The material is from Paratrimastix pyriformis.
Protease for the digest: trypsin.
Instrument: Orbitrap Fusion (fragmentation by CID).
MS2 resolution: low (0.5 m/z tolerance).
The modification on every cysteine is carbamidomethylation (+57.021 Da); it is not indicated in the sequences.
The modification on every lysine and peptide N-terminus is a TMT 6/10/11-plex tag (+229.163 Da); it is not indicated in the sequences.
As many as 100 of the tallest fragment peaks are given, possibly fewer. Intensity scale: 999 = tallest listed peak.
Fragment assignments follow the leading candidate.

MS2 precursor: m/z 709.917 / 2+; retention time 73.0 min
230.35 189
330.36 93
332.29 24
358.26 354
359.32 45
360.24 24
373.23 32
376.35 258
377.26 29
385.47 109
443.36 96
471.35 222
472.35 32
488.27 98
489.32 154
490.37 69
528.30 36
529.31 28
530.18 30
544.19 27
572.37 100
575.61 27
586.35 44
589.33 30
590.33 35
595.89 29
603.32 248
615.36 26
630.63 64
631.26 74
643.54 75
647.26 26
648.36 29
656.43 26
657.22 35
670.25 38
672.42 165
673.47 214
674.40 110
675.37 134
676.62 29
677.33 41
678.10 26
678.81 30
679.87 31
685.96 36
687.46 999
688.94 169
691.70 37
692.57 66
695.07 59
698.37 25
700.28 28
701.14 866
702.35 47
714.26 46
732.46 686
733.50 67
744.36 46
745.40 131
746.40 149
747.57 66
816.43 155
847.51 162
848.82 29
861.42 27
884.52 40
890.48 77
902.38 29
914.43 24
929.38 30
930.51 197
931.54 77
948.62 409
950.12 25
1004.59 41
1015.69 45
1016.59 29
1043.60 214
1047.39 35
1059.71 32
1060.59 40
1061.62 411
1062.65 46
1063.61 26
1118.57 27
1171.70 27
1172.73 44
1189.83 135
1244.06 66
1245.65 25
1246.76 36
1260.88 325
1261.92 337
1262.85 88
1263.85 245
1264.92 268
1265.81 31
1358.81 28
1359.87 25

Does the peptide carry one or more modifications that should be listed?
None to report.

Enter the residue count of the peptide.
8 amino acid residues.

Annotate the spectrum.
376.35 y1 +K, 489.32 y2 +L, 603.32 y3 +N, 732.46 y4 +E, 847.51 y5 +D, 948.62 y6 +T, 1061.62 y7 +I, 358.26 b1 +Q, 471.35 b2 +I, 572.37 b3 +T, 687.46 b4 +D, 816.43 b5 +E, 930.51 b6 +N, 1043.60 b7 +L, 330.36 a1, 443.36 a2, 701.14 parent-H2O++, 377.26 y1 13C, 733.50 y4 13C, 1062.65 y7 13C

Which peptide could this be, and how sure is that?
QITDENLK, 99%

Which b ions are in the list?
b1, b2, b3, b4, b5, b6 and b7.

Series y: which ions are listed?
y1, y2, y3, y4, y5, y6 and y7.